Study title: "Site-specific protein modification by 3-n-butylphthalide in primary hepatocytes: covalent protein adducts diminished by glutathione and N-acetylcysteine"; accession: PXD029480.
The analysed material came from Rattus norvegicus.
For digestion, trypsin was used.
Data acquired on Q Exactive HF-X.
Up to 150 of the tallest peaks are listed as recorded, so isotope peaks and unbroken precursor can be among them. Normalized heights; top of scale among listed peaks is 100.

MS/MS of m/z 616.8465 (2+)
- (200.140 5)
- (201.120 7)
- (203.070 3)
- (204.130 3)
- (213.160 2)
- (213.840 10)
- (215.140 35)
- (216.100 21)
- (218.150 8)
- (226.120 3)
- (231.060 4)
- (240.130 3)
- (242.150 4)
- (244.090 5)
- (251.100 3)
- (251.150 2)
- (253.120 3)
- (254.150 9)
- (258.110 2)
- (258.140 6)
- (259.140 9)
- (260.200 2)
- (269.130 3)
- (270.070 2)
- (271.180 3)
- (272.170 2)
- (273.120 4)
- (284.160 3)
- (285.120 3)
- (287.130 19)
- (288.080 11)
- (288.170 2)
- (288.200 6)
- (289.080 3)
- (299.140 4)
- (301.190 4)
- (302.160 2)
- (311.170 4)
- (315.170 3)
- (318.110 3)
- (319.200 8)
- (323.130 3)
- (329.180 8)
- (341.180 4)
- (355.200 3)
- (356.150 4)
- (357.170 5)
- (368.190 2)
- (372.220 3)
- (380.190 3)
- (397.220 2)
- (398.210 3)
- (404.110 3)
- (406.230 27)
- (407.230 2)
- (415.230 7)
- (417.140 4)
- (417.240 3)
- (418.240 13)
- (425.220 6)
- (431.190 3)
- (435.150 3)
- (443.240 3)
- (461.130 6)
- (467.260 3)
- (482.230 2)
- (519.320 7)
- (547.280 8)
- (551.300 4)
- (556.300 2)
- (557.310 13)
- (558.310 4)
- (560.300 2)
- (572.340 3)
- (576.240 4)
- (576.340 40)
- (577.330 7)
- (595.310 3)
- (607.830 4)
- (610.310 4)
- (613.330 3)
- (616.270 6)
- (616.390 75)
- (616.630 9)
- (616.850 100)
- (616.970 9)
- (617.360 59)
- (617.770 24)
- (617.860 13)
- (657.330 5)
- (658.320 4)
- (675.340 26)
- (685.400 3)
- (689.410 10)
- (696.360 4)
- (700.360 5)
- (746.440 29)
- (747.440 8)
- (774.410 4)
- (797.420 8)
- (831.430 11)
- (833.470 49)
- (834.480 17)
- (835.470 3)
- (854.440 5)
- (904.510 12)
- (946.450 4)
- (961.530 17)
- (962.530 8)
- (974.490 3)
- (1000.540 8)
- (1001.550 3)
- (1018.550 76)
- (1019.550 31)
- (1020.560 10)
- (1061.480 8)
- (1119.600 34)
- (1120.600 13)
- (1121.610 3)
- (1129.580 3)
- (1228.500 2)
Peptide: ITGGASGLGLSTAK 99%
Formula: C52H93N15O19; Explained intensity: 53%; Cleavages seen: 12 of 13; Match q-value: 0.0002; Protein match: 3-hydroxyacyl-CoA dehydrogenase type-2 (Hsd17b10, O70351); Location: 15-28; Protein's organism: Rattus norvegicus; Precursor neutral mass: 1231.678 Da; Specificity: one end was not made by the enzyme; Order not shown by the fragments: A13-K14
Labelled peaks: 200.140 [y2-H2O], 201.120 [y2-NH3], 215.140 [b2], 216.100 [internal TGG], 218.150 [y2], 254.150 [b3-H2O], 273.120 [internal GGAS], 301.190 [y3-H2O], 311.170 [b4-H2O], 319.200 [y3], 329.180 [b4], 406.230 [y4], 407.230 [y4 isotope], 417.240 [y9++], 519.320 [y5], 551.300 [y13-H2O++], 560.300 [y13++], 576.340 [y6], 607.830 [precursor-H2O++], 616.850 [precursor++], 689.410 [y7], 696.360 [b9-H2O], 746.440 [y8], 747.440 [y8 isotope], 833.470 [y9], 834.480 [y9 isotope], 904.510 [y10], 961.530 [y11], 962.530 [y11 isotope], 1000.540 [y12-H2O], 1001.550 [y12-H2O isotope], 1018.550 [y12], 1019.550 [y12 isotope], 1020.560 [y12 2nd isotope], 1119.600 [y13], 1120.600 [y13 isotope], 1121.610 [y13 2nd isotope]